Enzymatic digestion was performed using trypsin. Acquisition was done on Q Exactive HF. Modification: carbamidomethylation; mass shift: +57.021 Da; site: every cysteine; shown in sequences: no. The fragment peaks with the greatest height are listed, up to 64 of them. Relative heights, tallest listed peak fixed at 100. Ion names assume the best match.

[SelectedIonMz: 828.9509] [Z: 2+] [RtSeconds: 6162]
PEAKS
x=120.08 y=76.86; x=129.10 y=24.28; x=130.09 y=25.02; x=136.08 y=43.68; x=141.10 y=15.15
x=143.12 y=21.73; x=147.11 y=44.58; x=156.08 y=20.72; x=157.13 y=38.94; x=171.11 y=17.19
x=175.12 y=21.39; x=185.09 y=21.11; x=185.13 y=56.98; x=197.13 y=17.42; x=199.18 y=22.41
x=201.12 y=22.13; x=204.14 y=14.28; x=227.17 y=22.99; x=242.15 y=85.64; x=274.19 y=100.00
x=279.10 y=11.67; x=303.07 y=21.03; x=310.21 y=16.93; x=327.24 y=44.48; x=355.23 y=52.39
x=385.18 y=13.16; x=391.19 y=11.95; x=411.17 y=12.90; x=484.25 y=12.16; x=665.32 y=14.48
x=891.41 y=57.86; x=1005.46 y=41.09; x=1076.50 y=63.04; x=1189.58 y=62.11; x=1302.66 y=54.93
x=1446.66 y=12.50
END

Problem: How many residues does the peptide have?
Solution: The peptide has 15 residues.

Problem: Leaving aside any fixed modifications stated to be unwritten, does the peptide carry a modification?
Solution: The answer is no.

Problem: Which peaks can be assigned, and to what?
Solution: y1 +R 175.12; y2 +V 274.19; y5 +FED 665.32; y7 +PE 891.41; y8 +N 1005.46; y9 +A 1076.50; y10 +I 1189.58; y11 +I 1302.66; b2 +AI 185.13; b3 +G 242.15; b4 +I 355.23; a2 157.13; a4 327.24; internal-IG-CO 143.12; internal-IG 171.11; internal-II-CO 199.18; internal-II 227.17; imm F 120.08

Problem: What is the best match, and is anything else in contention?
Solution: AIGIIIANPEFEDVR (high)

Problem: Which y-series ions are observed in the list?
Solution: y1, y2, y5, y7, y8, y9, y10 and y11.

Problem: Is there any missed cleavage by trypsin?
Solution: Zero missed sites.

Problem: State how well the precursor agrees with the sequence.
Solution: Computed m/z 828.9514, giving -0.6 ppm error.